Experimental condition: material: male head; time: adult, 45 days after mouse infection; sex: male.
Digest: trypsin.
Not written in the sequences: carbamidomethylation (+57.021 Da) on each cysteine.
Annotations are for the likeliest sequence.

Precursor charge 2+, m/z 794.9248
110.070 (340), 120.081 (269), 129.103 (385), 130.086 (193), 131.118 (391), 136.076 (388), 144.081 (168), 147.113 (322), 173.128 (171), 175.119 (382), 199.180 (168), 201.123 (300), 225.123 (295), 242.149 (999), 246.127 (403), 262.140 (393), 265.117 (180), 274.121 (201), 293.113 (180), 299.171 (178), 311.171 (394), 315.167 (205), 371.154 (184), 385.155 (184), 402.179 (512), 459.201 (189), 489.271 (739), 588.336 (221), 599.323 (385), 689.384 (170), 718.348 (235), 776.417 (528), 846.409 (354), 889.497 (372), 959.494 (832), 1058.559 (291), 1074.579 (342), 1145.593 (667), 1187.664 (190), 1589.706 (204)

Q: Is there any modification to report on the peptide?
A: The answer is no.

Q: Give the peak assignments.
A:
- 147.113: y1 +K
- 262.140: y2 +D
- 489.271: y4 +NI
- 588.336: y5 +V
- 689.384: y6 +T
- 776.417: y7 +S
- 889.497: y8 +L
- 1074.579: y10 +GQ
- 1187.664: y11 +L
- 242.149: b2 +IQ
- 402.179: b3 +C
- 129.103: y1-H2O
- 130.086: y1-NH3
- 225.123: b2-NH3
- 385.155: b3-NH3
- 173.128: internal LS-CO
- 201.123: internal LS
- 246.127: internal CL-CO
- 274.121: internal CL
- 299.171: internal LGQ
- 315.167: internal TVN
- 459.201: internal QCLG

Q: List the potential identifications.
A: IQCLGQLSTVNIDK (prob. 0.99)

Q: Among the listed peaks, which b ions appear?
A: b2 and b3.

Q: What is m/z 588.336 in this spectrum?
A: What appears at m/z 588.336 is y5, namely the last 5 residues (VNIDK), charge 1+.

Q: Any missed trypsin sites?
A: None were missed.

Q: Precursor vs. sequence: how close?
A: Computed m/z 794.9218, giving +3.8 ppm error.